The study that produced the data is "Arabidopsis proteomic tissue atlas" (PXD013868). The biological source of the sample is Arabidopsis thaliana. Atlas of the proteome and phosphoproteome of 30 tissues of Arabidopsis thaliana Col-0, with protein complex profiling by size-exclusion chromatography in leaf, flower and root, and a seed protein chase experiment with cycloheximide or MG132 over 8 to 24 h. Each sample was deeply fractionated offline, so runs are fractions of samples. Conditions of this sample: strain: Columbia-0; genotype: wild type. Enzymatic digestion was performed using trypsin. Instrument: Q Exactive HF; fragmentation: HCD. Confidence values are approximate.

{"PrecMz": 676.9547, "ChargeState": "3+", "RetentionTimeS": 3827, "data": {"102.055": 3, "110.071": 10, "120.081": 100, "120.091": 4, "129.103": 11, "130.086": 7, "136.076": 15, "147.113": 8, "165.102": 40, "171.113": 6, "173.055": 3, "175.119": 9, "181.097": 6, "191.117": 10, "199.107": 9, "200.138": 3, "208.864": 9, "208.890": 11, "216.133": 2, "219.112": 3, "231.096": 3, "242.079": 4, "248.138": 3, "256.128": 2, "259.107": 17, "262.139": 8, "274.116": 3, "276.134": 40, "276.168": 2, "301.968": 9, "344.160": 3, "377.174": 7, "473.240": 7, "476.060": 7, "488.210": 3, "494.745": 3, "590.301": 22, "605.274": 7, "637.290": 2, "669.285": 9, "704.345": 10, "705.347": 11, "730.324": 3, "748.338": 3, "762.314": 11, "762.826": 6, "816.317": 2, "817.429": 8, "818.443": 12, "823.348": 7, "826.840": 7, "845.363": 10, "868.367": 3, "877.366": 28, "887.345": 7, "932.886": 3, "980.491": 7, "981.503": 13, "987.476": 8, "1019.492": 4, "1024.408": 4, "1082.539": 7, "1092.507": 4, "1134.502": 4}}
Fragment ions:
ion	m/z
imm(F)	120.081
b2	276.134
y15 2+	877.366
b2-NH3	259.107
imm(Y)	136.076
y13 2+	762.314
y15-CH4SO 2+	845.363
imm(H)	110.071
y1	175.119
y5	669.285
y7	887.345
y14 2+	826.840
y7-CH4SO	823.348
y8	1024.408
y16-NH3 2+	932.886
y15-H2O 2+	868.367
b4-H2O	488.210
a2	248.138
imm(E)	102.055
y13-CH4SO 2+	730.324
TE internal	231.096
y6	816.317
Peptide matches:
  FQTEGELAEHAM(+15.99)NC(+57.02)GYR: very strong
Modifications: oxidation on M12 and carbamidomethylation on C14 | Chemical formula: C84H125N25O30S2 | Precursor error: -2.1 ppm | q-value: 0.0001 | Order not fixed by the main ion series: F1-Q2, G5-E9, N13-Y16